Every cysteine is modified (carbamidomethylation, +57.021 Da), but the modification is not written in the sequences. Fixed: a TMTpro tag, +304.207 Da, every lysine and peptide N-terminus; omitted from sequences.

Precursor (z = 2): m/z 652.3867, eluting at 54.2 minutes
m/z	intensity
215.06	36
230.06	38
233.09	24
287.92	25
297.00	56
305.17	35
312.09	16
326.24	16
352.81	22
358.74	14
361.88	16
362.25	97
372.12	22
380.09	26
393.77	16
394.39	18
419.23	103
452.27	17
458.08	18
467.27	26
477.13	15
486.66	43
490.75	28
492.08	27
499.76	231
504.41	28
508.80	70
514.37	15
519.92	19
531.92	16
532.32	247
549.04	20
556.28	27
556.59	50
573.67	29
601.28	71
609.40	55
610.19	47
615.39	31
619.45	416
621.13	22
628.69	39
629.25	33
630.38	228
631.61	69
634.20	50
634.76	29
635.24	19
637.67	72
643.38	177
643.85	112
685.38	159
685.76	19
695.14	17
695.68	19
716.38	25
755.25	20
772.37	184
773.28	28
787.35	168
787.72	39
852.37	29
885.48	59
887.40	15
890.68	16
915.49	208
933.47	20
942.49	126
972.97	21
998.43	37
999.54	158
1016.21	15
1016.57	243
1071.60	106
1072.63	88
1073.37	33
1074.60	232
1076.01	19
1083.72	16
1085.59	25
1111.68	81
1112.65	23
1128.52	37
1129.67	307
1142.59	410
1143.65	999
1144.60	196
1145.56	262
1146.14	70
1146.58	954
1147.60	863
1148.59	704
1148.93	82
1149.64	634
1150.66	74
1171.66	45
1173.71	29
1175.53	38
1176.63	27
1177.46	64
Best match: GGLSPAQTLR (99%)
Share of listed intensity explained: 26% | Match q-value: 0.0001 | Observed mass: 1302.759 Da | Order not shown by the fragments: none
Assignments: b1 362.25, y3-NH3 372.12, b2 419.23, a3 504.41, b3 532.32, b4-H2O 601.28, b4 619.45, prec-H2O²⁺ 643.38, y6 685.38, b5 716.38, y7 772.37, y7 isotope 773.28, b6 787.35, y8 885.48, b7 915.49, y9 942.49, b8-NH3 999.54, b8 1016.57, b9-H2O 1111.68, b9 1129.67

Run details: Organism: Streptomyces formicae. Experimental condition: material: whole-cell biomass; medium: SFM agar; time: 5 days growth. Peptides were produced with trypsin as the protease. Mass spectrometer: Orbitrap Eclipse. Fragmentation method: CID. Fragment masses are of low resolution, good to about 0.5 m/z.